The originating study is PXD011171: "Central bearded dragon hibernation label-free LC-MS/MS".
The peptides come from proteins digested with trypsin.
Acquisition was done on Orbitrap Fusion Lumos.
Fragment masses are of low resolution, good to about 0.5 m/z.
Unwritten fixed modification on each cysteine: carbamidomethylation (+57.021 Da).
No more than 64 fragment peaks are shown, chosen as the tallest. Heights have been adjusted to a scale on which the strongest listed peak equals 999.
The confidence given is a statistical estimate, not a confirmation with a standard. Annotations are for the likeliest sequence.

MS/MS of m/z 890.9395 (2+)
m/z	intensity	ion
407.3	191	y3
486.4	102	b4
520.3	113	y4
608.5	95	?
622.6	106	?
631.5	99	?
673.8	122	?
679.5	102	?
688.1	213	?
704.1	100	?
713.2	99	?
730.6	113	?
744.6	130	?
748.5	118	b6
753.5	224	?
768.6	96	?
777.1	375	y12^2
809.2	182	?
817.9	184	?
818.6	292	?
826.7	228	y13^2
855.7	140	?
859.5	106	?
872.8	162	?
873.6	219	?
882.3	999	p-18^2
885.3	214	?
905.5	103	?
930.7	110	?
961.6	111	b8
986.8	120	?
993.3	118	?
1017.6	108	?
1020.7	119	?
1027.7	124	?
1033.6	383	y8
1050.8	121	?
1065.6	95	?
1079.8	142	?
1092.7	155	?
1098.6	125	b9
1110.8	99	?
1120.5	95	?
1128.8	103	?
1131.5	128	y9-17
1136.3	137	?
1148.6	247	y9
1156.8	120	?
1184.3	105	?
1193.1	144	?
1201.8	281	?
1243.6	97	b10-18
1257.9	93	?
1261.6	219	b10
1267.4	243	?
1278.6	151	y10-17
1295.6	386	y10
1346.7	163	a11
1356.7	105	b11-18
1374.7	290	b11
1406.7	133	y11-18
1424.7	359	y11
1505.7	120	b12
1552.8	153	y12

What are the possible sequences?
EVKEFDGRHYIMEK
Posterior probability: 99%
Next best: none

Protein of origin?
Succinyl-CoA:3-ketoacid-coenzyme A transferase (OXCT1, A0A6J0SSC6), residues 200 to 213.